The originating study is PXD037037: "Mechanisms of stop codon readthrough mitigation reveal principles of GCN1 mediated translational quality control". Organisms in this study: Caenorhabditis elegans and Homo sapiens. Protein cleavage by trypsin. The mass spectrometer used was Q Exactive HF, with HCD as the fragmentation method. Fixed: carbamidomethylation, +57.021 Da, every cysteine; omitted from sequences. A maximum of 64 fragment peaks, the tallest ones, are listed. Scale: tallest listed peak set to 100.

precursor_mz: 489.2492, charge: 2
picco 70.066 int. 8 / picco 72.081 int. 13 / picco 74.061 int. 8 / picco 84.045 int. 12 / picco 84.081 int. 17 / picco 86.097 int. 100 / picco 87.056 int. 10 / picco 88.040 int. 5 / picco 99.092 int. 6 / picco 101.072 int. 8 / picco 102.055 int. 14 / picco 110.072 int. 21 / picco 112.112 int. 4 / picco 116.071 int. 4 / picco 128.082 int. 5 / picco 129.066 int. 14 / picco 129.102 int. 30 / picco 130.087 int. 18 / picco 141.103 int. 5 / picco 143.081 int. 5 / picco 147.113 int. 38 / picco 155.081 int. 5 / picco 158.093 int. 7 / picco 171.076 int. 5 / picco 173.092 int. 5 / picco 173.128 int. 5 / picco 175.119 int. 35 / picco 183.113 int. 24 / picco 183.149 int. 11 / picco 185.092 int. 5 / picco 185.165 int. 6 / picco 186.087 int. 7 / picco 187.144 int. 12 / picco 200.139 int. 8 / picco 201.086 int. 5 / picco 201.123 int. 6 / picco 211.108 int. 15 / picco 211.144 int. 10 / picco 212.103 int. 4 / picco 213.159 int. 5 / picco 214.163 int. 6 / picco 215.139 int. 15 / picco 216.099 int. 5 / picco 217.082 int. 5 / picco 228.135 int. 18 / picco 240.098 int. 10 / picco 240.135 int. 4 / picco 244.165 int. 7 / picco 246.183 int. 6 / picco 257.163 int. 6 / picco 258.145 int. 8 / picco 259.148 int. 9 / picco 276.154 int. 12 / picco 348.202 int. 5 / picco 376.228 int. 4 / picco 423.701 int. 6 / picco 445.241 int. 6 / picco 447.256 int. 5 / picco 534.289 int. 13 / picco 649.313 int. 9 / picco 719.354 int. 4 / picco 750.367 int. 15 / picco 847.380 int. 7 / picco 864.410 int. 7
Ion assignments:
86.097 Imm-L/I
147.113 y1
129.102 y1-H2O
130.087 y1-NH3
228.135 b2
84.081 Imm-K-NH3
211.108 b2-NH3
750.367 y7
534.289 y5
72.081 Imm-V
87.056 Imm-N
649.313 y6
74.061 Imm-T
200.139 a2
847.380 y8-NH3
864.410 y8
423.701 y8-H2O 2+
246.183 y2
447.256 y4
88.040 Imm-D
First choice: LNTDSSNVK, probability 0.99
PTMs: none; Theoretical neutral mass: 976.4825 Da; Share of listed intensity explained: 48%; Bond coverage: 7 of 8; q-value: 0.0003; Measured neutral mass: 976.484 Da